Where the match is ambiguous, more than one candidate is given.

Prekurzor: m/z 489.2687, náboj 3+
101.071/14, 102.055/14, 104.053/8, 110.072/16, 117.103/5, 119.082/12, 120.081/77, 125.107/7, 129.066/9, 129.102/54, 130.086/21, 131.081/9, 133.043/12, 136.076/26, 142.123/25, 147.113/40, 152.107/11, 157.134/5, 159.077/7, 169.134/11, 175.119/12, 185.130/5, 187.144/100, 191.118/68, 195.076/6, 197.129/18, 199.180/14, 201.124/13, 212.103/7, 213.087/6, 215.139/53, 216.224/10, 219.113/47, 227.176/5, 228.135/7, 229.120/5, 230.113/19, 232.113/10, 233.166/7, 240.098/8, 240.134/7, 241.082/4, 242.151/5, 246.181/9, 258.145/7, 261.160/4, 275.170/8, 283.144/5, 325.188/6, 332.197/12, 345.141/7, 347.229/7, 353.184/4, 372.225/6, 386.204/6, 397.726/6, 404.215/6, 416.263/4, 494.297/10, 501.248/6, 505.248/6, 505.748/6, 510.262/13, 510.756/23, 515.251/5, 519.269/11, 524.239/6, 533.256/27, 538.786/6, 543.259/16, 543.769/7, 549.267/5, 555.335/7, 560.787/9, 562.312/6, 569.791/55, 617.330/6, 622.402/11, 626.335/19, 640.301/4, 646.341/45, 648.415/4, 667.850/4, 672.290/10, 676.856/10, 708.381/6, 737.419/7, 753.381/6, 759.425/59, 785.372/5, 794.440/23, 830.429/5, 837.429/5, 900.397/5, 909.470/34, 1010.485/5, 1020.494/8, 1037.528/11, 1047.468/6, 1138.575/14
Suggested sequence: LTITQDGN[Deamidated]KFTVK, 99%
Precursor mass error: +1.3 ppm
Bond coverage: 11 of 12
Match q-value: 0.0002
From protein: Fatty acid-binding protein, intestinal (Fabp2, P55050)
Taxon: Mus musculus
Residues the ladder does not order: N8-K9
Annotated peaks: 101.071 (imm Q); 120.081 (imm F); 129.102 (y1-H2O); 130.086 (y1-NH3); 147.113 (y1); 187.144 (a2); 197.129 (b2-H2O); 201.124 (int(TV)); 212.103 (int(TQ-H2O)); 215.139 (b2); 230.113 (int(TQ)); 246.181 (y2); 345.141 (int(TQD)); 347.229 (y3); 397.726 (y7^2); 494.297 (y4); 510.262 (y9-H2O^2); 510.756 (y9-NH3^2); 519.269 (y9^2); 560.787 (y10-H2O^2); 569.791 (y10^2); 617.330 (y11-H2O^2); 626.335 (y11^2); 667.850 (y12-H2O^2); 676.856 (y12^2); 737.419 (y6); 794.440 (y7); 909.470 (y8); 1020.494 (y9-NH3); 1037.528 (y9); 1138.575 (y10)

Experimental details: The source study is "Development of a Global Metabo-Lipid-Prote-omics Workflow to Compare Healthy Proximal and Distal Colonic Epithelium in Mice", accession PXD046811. organism=Mus musculus. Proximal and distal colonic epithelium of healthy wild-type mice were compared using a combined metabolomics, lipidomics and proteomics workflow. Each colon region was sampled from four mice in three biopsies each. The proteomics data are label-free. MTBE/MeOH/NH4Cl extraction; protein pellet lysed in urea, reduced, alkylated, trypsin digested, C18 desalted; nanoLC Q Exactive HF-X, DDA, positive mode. Conditions of this sample: genotype: wild type; health: healthy. Digestion was done with trypsin. The spectra come from Q Exactive HF-X, and fragmentation was by HCD.